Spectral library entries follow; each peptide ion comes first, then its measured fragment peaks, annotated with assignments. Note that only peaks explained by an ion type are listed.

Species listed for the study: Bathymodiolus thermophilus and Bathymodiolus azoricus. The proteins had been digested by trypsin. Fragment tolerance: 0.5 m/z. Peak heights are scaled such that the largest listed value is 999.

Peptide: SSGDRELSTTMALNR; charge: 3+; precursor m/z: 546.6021
289.2 Th / 98 [y_2]
402.4 Th / 602 [y_3]
403.5 Th / 151 [y_3 13C]
467.4 Th / 126 [b_9++]
473.4 Th / 999 [y_4]
474.4 Th / 279 [y_4 13C]
503.4 Th / 162 [b_5]
508.9 Th / 508 [b_10-H2O++]
517.9 Th / 478 [b_10++ or y_14+++]
574.4 Th / 441 [b_11-H2O++]
583.5 Th / 286 [b_11++]
604.4 Th / 707 [y_5]
605.4 Th / 195 [y_5 13C]
619.0 Th / 533 [b_12++]
705.5 Th / 190 [y_6]
745.4 Th / 127 [b_7]
Posterior probability: 99%

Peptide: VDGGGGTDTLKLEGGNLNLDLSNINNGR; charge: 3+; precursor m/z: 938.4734
460.4 Th / 313 [y_4]
573.5 Th / 292 [y_5]
574.4 Th / 131 [y_5 13C]
659.3 Th / 104 [b_8]
687.4 Th / 439 [y_6]
688.5 Th / 104 [y_6 13C]
757.6 Th / 161 [y_14++ or y_21+++]
774.4 Th / 629 [y_7]
793.2 Th / 252 [b_17++]
850.6 Th / 412 [y_16++]
887.5 Th / 399 [y_8]
888.7 Th / 289 [y_8 13C]
897.7 Th / 311 [b_19-H2O++]
906.7 Th / 683 [b_19++]
964.3 Th / 525 [b_20++]
971.0 Th / 155 [y_18++]
985.6 Th / 163 [y_9-NH3]
1002.6 Th / 999 [y_9]
1003.6 Th / 378 [y_9 13C]
1020.7 Th / 276 [b_21++]
1064.3 Th / 107 [b_22++]
1115.7 Th / 463 [y_10]
1116.6 Th / 112 [y_10 13C]
1177.9 Th / 477 [b_24++]
1229.7 Th / 244 [y_11]
1230.6 Th / 161 [y_11 13C]
1243.7 Th / 335 [b_13]
1244.6 Th / 126 [b_13 13C]
1300.6 Th / 145 [b_14 or y_26++]
Posterior probability: 99%

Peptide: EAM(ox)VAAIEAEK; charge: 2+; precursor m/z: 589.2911
258.2 Th / 43 [y_2-H2O]
276.2 Th / 32 [y_2]
330.2 Th / 471 [b_3-H2O]
347.3 Th / 183 [y_3]
429.2 Th / 389 [b_4-H2O]
430.4 Th / 62 [b_4-H2O 13C]
447.3 Th / 63 [b_4]
458.3 Th / 36 [y_4-H2O]
476.3 Th / 520 [y_4]
477.3 Th / 58 [y_4 13C]
489.5 Th / 194 [y_9++]
500.2 Th / 629 [b_5-H2O]
501.2 Th / 130 [b_5-H2O 13C]
518.3 Th / 45 [b_5]
561.4 Th / 81 [a_6]
571.3 Th / 999 [b_6-H2O]
580.2 Th / 624 [prec-H2O++]
660.4 Th / 837 [y_6]
661.5 Th / 221 [y_6 13C]
684.3 Th / 269 [b_7-H2O]
685.4 Th / 89 [b_7-H2O 13C]
702.4 Th / 81 [b_7]
731.4 Th / 853 [y_7]
732.5 Th / 295 [y_7 13C]
830.5 Th / 233 [y_8]
Posterior probability: 99%

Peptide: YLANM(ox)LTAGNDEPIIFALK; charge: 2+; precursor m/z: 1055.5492
478.4 Th / 265 [y_4]
479.4 Th / 103 [y_4 13C]
592.5 Th / 125 [b_5-NH3]
705.5 Th / 105 [b_6-NH3]
722.5 Th / 85 [b_6]
801.6 Th / 284 [y_7]
802.5 Th / 141 [y_7 13C]
805.5 Th / 171 [b_7-H2O]
806.6 Th / 62 [b_7-H2O 13C]
823.5 Th / 115 [b_7]
824.5 Th / 62 [b_7 13C]
876.4 Th / 103 [b_8-H2O]
877.5 Th / 196 [b_8-NH3]
878.5 Th / 82 [b_8-NH3 13C]
882.1 Th / 149 [y_16++]
894.6 Th / 149 [b_8]
913.6 Th / 55 [y_8-NH3]
917.7 Th / 153 [y_17++]
930.7 Th / 216 [y_8]
931.6 Th / 147 [y_8 13C]
933.6 Th / 53 [b_9-H2O]
934.5 Th / 57 [b_9-NH3]
951.6 Th / 74 [b_9]
1045.7 Th / 241 [y_9]
1047.5 Th / 64 [b_10-H2O]
1159.7 Th / 177 [y_10]
1160.7 Th / 100 [y_10 13C]
1180.6 Th / 67 [b_11]
1198.7 Th / 64 [y_11-H2O]
1216.7 Th / 999 [y_11]
1217.7 Th / 522 [y_11 13C]
1287.7 Th / 677 [y_12]
1288.8 Th / 384 [y_12 13C]
1292.7 Th / 54 [b_12-NH3]
1309.7 Th / 140 [b_12]
1310.6 Th / 70 [b_12 13C]
1388.8 Th / 594 [y_13]
1389.7 Th / 433 [y_13 13C]
1483.9 Th / 73 [y_14-H2O]
1501.9 Th / 289 [y_14]
1502.9 Th / 138 [y_14 13C]
1519.8 Th / 148 [b_14]
1520.8 Th / 87 [b_14 13C]
1615.9 Th / 99 [b_15-NH3]
1616.8 Th / 63 [b_15-NH3 13C]
1632.9 Th / 104 [b_15]
1763.0 Th / 92 [y_16]
Posterior probability: 99%

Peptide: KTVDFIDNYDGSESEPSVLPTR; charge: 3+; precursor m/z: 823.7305
373.3 Th / 321 [y_3]
385.6 Th / 580 [y_7++]
486.4 Th / 271 [y_4]
672.5 Th / 181 [y_6]
704.5 Th / 132 [b_6]
786.7 Th / 362 [b_14++]
842.2 Th / 999 [b_15-H2O++]
985.7 Th / 477 [y_9]
986.6 Th / 152 [y_9 13C]
1004.7 Th / 592 [y_18-H2O++]
1040.1 Th / 345 [b_19-H2O++]
1049.1 Th / 744 [b_19++]
Posterior probability: 98%

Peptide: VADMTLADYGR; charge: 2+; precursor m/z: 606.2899
232.2 Th / 60 [y_2]
286.3 Th / 162 [b_3]
395.3 Th / 216 [y_3]
396.2 Th / 22 [y_3 13C]
417.3 Th / 76 [b_4]
490.4 Th / 29 [a_5]
500.2 Th / 143 [b_5-H2O]
501.3 Th / 31 [b_5-H2O 13C]
510.2 Th / 417 [y_4]
511.4 Th / 112 [y_4 13C]
518.3 Th / 185 [b_5]
519.2 Th / 38 [b_5 13C]
521.4 Th / 59 [y_9++]
581.3 Th / 999 [y_5]
582.3 Th / 225 [y_5 13C]
597.5 Th / 820 [prec-H2O++]
613.3 Th / 125 [b_6-H2O]
614.3 Th / 31 [b_6-H2O 13C]
631.3 Th / 356 [b_6]
632.4 Th / 80 [b_6 13C]
684.4 Th / 114 [b_7-H2O]
685.4 Th / 21 [b_7-H2O 13C]
694.4 Th / 559 [y_6]
695.4 Th / 182 [y_6 13C]
702.4 Th / 178 [b_7]
703.4 Th / 61 [b_7 13C]
795.5 Th / 528 [y_7]
796.5 Th / 180 [y_7 13C]
799.4 Th / 33 [b_8-H2O]
817.4 Th / 113 [b_8]
818.3 Th / 20 [b_8 13C]
926.5 Th / 88 [y_8]
927.5 Th / 52 [y_8 13C]
962.5 Th / 47 [b_9-H2O]
980.5 Th / 50 [b_9]
981.5 Th / 20 [b_9 13C]
1037.6 Th / 38 [b_10]
1038.6 Th / 12 [b_10 13C]
1041.5 Th / 363 [y_9]
1042.5 Th / 140 [y_9 13C]
1112.6 Th / 49 [y_10]
1113.7 Th / 11 [y_10 13C]
Posterior probability: 99%